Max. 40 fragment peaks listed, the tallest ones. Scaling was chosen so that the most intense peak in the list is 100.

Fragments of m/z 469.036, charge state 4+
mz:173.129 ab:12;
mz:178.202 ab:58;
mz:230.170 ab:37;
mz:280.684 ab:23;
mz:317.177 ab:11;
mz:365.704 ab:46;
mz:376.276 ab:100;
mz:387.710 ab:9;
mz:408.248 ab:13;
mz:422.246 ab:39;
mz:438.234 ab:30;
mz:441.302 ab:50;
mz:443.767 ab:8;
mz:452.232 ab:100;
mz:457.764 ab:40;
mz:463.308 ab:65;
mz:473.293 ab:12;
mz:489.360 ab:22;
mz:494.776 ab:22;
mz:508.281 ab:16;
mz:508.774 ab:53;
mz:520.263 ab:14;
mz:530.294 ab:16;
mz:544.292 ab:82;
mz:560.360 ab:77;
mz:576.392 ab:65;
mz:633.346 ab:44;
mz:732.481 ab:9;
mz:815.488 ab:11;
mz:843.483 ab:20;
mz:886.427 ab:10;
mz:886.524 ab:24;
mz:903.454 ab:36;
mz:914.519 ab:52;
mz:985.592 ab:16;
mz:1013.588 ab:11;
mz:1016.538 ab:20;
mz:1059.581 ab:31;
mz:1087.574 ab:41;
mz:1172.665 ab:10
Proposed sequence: HRPELPLAVQGVSLK[TMT6plex] (almost certain, 99%)
Modifications: a TMT 6/10/11-plex tag on K15 | Calculated monoisotopic mass: 1872.1148 Da | Bonds covered: 10 of 14 | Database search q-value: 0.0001 | Protein match: ATP-binding cassette sub-family C member 6 (Abcc6, Q9R1S7) | Location: 1269-1283 | Protein's organism: Mus musculus | Precursor neutral mass: 1872.115 Da | Order not fixed by the main ion series: H1-E4, G11-V12
Ions assigned:
y(1)	376.276
y(3)	576.392
b(8)	914.519
b(6)++	365.704
b(5)	633.346
b(8)++	457.764
b(7)++	422.246
intact tag	230.170
a(8)	886.524
y(2)	489.360
b(7)	843.483
a(9)	985.592
b(4)	520.263
b(9)	1013.588
b(5)++	317.177
a(7)	815.488
y(5)	732.481

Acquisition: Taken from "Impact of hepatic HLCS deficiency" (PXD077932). Taxon: Mus musculus. Recorded for this sample: run type: fraction series; material: liver; genotype: Hlcs floxed; time: 24 h fasted; tmt mix: eGFP-injected control and iCre-injected Hlcs liver knockout; fraction: 5. The protease used was trypsin. Fragmentation was carried out by HCD, with Orbitrap Fusion Lumos as the instrument.